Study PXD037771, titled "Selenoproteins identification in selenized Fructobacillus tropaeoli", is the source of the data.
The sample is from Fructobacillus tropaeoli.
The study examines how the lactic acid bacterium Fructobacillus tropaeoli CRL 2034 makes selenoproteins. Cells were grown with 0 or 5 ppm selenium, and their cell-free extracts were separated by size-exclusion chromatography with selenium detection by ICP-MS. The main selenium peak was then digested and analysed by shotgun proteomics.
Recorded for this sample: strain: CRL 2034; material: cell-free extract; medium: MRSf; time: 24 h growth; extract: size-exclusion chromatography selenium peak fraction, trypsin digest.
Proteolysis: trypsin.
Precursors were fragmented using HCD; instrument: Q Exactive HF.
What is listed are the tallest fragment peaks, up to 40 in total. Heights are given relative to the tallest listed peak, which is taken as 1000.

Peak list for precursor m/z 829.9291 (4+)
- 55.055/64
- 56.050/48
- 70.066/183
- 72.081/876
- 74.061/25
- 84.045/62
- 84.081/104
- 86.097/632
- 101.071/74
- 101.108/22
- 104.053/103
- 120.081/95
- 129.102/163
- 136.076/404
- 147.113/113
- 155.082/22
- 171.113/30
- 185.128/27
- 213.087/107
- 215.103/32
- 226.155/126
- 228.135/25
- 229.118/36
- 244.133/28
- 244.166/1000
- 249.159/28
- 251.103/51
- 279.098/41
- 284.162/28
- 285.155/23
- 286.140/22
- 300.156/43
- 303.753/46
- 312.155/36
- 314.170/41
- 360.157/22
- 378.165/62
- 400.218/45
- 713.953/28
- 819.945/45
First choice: DKGVQMMLDAVVDYLPGPLEVRPYVATDPK (confidence 60%)
Peak assignments:
  147.113 y1 +K
  74.061 y1++
  244.166 y2 +P
  819.945 y15++
  244.133 b2 +DK
  400.218 b4 +GV
  129.102 y1-H2O
  226.155 y2-H2O
  155.082 int. PG
  171.113 int. AV
  213.087 int. DP
  215.103 int. VD
  228.135 int. VQ
  229.118 int. LD
  251.103 int. DY-CO
  279.098 int. DY
  285.155 int. GVQ
  286.140 int. DAV
  300.156 int. LDA
  314.170 int. VVD
  360.157 int. MLD
  378.165 int. VDY
  70.066 Imm-P
  72.081 Imm-V
  84.045 Imm-E-H2O
  84.081 Imm-K-NH3
  86.097 Imm-L/I
  101.071 Imm-Q
  101.108 Imm-K
  104.053 Imm-M
  136.076 Imm-Y